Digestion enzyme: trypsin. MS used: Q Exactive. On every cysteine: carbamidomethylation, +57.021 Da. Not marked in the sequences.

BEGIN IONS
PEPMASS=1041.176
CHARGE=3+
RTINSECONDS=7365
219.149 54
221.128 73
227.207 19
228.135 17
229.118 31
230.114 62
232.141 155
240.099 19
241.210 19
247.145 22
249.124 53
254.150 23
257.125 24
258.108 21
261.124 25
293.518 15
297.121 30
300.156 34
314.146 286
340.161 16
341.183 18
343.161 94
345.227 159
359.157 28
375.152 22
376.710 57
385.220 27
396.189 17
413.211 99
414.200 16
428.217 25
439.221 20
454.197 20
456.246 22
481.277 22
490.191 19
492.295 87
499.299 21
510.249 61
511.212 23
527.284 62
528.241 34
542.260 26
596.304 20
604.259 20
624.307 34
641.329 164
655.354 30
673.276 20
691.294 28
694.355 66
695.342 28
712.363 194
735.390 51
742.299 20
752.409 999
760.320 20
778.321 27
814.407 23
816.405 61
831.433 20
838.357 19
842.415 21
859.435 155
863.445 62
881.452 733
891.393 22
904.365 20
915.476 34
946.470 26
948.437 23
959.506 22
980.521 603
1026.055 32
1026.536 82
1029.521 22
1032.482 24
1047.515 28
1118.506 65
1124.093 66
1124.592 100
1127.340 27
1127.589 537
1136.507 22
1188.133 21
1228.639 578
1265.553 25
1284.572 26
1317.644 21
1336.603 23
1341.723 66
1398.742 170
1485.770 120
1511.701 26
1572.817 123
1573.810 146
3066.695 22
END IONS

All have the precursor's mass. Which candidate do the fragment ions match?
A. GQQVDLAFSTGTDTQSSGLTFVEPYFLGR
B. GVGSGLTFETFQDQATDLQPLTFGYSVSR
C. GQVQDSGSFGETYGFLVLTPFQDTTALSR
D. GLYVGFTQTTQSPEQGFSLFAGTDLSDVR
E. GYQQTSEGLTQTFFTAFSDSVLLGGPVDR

A (GQQVDLAFSTGTDTQSSGLTFVEPYFLGR).

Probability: 0.99
Assignments: internal FV-CO = 219.149; internal TF-CO = 221.128; internal QV = 228.135; internal DL = 229.118; internal TQ = 230.114; y2 = 232.141; internal FV = 247.145; internal TF = 249.124; internal QQ = 257.125; internal PY = 261.124; b3-NH3 = 297.121; internal DLA = 300.156; b3 = 314.146; internal QVD = 343.161; y3 = 345.227; internal TGTD = 375.152; y6^2 = 376.710; a4 = 385.220; b4-NH3 = 396.189; b4 = 413.211; internal QVDL = 456.246; y4 = 492.295; b5-NH3 = 511.212; b5 = 528.241; b6-NH3 = 624.307; b6 = 641.329; y5 = 655.354; b7-H2O = 694.355; b7-NH3 = 695.342; b7 = 712.363; y6-NH3 = 735.390; y6 = 752.409; a8 = 831.433; b8-NH3 = 842.415; b8 = 859.435; y7-H2O = 863.445; y7 = 881.452; b9 = 946.470; y8 = 980.521; b10 = 1047.515; y9 = 1127.589; y10 = 1228.639; y11 = 1341.723; y12 = 1398.742; y13 = 1485.770; y14 = 1572.817; y14 13C = 1573.810